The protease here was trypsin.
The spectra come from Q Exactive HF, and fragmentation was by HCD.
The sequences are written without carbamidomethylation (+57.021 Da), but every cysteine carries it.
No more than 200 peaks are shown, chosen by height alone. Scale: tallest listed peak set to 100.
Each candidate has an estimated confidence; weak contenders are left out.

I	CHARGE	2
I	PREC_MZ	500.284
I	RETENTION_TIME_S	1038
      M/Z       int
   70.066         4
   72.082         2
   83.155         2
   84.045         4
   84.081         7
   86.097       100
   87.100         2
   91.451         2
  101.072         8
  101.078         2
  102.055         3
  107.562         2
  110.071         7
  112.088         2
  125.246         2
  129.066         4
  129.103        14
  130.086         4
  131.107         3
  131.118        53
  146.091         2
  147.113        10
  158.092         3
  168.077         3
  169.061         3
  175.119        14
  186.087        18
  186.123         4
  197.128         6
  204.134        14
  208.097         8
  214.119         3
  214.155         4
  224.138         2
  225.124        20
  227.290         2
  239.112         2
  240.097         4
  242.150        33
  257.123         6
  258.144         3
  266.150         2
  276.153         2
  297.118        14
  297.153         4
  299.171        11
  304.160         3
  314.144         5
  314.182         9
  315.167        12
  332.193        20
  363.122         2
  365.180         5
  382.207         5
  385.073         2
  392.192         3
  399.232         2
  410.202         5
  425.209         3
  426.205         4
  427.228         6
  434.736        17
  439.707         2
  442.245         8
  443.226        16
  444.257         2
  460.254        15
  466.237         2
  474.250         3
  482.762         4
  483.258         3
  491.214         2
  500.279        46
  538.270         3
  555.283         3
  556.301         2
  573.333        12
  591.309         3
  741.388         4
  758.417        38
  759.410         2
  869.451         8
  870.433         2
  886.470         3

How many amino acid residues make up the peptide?
Residues: 9.

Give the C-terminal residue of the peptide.
Lysine, K.

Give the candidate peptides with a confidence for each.
LQGQIQQGK
Probability correct: 0.99

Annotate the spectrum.
147.113 y1, 204.134 y2, 332.193 y3, 460.254 y4, 573.333 y5, 758.417 y7, 886.470 y8, 242.150 b2, 299.171 b3, 427.228 b4, 129.103 y1-H2O, 130.086 y1-NH3, 186.123 y2-H2O, 314.182 y3-H2O, 315.167 y3-NH3, 443.226 y4-NH3, 556.301 y5-NH3, 741.388 y7-NH3, 869.451 y8-NH3, 224.138 b2-H2O, 225.124 b2-NH3, 410.202 b4-NH3, 214.155 a2, 399.232 a4, 500.279 precursor(2+), 158.092 int QG-CO, 186.087 int QG, 257.123 int QQ, 314.144 int QGQ, 84.045 imm. Q-NH3, 84.081 imm. K-NH3, 86.097 imm. L/I, 101.072 imm. Q, 87.100 imm. L/I+i